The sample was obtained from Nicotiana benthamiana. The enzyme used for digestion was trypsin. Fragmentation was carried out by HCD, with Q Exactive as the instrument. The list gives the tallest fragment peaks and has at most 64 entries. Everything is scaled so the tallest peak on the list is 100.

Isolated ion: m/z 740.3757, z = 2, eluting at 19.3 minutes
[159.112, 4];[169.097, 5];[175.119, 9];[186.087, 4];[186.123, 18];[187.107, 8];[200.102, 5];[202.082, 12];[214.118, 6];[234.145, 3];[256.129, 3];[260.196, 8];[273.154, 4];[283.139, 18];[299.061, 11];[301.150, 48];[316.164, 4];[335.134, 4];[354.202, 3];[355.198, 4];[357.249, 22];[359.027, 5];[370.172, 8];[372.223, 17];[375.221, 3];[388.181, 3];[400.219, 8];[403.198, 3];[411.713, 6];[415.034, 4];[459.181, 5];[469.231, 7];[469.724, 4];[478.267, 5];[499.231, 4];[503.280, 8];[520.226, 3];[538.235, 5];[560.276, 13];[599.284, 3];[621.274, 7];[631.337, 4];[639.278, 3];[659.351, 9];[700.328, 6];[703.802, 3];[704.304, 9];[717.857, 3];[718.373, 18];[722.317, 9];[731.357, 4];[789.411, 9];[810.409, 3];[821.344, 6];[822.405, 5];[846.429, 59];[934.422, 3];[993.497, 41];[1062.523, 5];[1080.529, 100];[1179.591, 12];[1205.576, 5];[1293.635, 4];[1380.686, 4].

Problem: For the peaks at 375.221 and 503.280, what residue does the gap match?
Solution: The spacing comes out at 128.059. That corresponds to glutamine (Q), residue mass 128.059.

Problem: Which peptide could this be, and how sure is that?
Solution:
1. VSNVSFGASQQDIK (0.99)

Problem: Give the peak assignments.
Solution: {"260.196": "y2", "375.221": "y3", "503.280": "y4", "631.337": "y5", "718.373": "y6", "789.411": "y7", "846.429": "y8", "993.497": "y9", "1080.529": "y10", "1179.591": "y11", "1293.635": "y12", "1380.686": "y13", "187.107": "b2", "301.150": "b3", "400.219": "b4", "1062.523": "y10-H2O", "169.097": "b2-H2O", "283.139": "b3-H2O", "469.231": "b5-H2O", "159.112": "a2", "273.154": "a3", "372.223": "a4", "731.357": "parent-H2O++", "186.123": "internal-NV-CO", "202.082": "internal-SN", "214.118": "internal-NV", "388.181": "internal-SNVS", "459.181": "internal-SQQD"}

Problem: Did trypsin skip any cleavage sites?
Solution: Zero missed sites.

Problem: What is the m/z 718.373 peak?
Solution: m/z 718.373: y6, the last 6 residues (SQQDIK), charge 1+.